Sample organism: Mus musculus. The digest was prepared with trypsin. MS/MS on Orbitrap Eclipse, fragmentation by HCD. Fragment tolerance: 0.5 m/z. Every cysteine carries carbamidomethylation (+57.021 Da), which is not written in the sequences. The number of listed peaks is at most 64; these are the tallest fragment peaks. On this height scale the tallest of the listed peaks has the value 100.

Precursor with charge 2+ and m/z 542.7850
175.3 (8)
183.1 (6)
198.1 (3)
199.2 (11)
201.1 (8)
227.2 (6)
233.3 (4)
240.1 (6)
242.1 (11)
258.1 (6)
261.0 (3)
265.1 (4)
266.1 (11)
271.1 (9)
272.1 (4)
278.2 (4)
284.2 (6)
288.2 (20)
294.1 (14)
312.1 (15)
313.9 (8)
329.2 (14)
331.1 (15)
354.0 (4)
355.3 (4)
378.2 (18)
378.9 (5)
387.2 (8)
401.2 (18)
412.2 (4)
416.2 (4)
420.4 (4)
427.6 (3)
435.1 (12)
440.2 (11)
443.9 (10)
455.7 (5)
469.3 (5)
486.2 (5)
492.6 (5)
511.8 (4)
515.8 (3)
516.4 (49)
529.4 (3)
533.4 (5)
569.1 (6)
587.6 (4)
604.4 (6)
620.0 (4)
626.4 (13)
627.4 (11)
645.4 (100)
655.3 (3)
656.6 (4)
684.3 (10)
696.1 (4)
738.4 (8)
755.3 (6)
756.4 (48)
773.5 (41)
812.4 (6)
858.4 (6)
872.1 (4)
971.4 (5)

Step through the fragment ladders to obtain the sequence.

The precursor, m/z 542.7850 with charge state 2+, has neutral mass 1083.555 Da.

y series | from C-terminus | start H2O + H+ (19.018):
y1 175.3: +156.3 = R
y2 288.2: +112.9 = L/I
y3 401.2: +113.0 = L/I
y4 516.4: +115.2 = D
y5 645.4: +129.0 = E
y6 773.5: +128.1 = K/Q
Interval from the last y ion to the full peptide (MH+): 311.1 = unidentified residues

b ions, from the N-terminus, starting at a proton (1.007):
b2 199.2: +198.2 = a mass that would fit P + T, or V + V
b3 312.1: +112.9 = L/I
b4 440.2: +128.1 = K/Q
b6 684.3: +244.1 = a mass that would fit D + E, or F + P, or L/I + M, or M(+15.99) + P
Interval from the last b ion to the full peptide (MH+ less H2O): 382.3 = unidentified residues

Together the steps give (198.2 Da)L(K/Q)EDLLR, with each open stretch written as its mass. L stands for leucine or isoleucine, which have the same mass.

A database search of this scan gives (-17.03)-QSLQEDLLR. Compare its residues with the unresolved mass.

198.2 = (-17.03)-QS (calculated 198.064)
Total: 1083.556 Da calculated, 1083.555 Da from the precursor.

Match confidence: very high
Peak identities: y(5) (645.4), y(4) (516.4), y(6)-NH3 (756.4), y(6) (773.5), y(2) (288.2), y(3) (401.2), y(6)-H2O++ (378.2), b(3) (312.1), b(3)-H2O (294.1), b(4) (440.2), b(2) (199.2), y(7)++ (443.9), b(6) (684.3), y(1) (175.3), a(3) (284.2)